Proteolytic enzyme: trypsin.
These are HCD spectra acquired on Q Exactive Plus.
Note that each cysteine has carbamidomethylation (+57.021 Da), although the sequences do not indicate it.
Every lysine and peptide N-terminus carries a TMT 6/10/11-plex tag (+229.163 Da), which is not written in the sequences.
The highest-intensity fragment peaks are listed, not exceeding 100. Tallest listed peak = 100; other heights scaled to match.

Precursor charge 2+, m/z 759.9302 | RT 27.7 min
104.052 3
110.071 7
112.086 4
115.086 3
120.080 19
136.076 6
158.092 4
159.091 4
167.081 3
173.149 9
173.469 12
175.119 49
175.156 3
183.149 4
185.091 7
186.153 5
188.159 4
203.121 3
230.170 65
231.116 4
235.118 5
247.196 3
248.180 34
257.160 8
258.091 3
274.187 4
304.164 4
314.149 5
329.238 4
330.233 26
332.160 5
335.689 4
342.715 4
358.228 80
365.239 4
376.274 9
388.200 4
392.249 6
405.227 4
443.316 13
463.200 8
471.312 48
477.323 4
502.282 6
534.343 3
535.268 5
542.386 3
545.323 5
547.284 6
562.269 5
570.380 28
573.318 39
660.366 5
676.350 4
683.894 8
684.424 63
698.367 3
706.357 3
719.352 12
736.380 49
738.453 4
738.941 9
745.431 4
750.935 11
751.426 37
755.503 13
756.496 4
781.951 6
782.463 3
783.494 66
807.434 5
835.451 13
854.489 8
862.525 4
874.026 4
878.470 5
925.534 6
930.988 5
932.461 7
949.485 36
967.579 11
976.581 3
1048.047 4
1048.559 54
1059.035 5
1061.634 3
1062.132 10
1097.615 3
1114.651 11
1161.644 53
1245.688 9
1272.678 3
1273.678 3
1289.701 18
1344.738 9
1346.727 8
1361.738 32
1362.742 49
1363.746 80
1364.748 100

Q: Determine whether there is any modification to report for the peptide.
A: No reportable modification.

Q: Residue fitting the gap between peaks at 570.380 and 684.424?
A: The gap equals 114.044 and corresponds to asparagine (N), which has a residue mass of 114.043.

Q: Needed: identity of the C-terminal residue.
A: R (arginine).

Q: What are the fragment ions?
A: {"358.23": "b1", "783.49": "b5", "230.17": "cleaved tag", "684.42": "b4", "1048.56": "y9", "1161.64": "y10", "175.12": "y1", "736.38": "y6", "471.31": "b2", "751.43": "p-NH3(2+)", "949.49": "y8", "570.38": "b3", "330.23": "a1", "120.08": "F immonium", "835.45": "y7", "443.32": "a2", "719.35": "y6-NH3", "750.94": "p-H2O(2+)", "967.58": "b7", "1114.65": "b8", "1245.69": "b9", "463.20": "internal-PSFM", "257.16": "y2-NH3", "932.46": "y8-NH3", "185.09": "internal-PS", "562.27": "internal-PSFMV", "332.16": "internal-PSF", "314.15": "internal-PSF-H2O", "535.27": "y4-NH3", "388.20": "y3-NH3", "158.09": "y1-NH3", "231.12": "internal-MV", "112.09": "R-NH3 immonium", "405.23": "y3", "274.19": "y2", "203.12": "internal-MV-CO", "1097.62": "b8-NH3", "104.05": "M immonium", "167.08": "internal-PS-H2O", "542.39": "a3"}

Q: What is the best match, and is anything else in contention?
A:
1. QIVNVPSFMVR - fairly high

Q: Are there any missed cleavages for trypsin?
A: No missed sites.

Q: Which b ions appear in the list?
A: b1, b2, b3, b4, b5, b7, b8 and b9.

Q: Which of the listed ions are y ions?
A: y1, y2, y3, y6, y7, y8, y9 and y10.